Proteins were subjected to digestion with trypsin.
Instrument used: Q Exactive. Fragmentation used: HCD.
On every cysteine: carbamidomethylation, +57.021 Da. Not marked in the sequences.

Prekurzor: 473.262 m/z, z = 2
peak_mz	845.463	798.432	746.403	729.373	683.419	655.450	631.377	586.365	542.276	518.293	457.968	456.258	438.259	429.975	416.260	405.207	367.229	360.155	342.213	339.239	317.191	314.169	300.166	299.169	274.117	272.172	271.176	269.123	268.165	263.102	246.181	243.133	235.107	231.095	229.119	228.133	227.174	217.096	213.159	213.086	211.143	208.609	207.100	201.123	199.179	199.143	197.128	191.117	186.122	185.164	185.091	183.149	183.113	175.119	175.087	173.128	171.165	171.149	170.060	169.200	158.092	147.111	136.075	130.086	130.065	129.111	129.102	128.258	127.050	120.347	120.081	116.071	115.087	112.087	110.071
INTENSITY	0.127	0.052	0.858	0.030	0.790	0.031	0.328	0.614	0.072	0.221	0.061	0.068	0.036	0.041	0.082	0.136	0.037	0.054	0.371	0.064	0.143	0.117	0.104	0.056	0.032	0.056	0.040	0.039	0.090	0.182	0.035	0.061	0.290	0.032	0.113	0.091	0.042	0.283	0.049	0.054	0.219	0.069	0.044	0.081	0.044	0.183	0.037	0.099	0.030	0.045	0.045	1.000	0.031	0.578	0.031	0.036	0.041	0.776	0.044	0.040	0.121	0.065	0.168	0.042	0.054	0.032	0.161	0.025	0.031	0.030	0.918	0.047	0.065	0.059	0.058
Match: FDPIGVAAR
Confidence: very high, 99%
Runners-up: n/a
Molecular formula: C43H68N12O12
Backbone bonds with an ion: 5 of 8
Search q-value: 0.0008
Fragment annotation:
175.119	y1
317.191	y3
416.260	y4
586.365	y6
683.419	y7
342.213	y7²⁺
263.102	b2
360.155	b3
158.092	y1-NH3
300.166	y3-NH3
456.258	y5-NH3
235.107	a2
228.133	internal GVA
268.165	internal PIG
299.169	internal GVAA
112.087	immonium R-NH3
120.081	immonium F
129.111	immonium R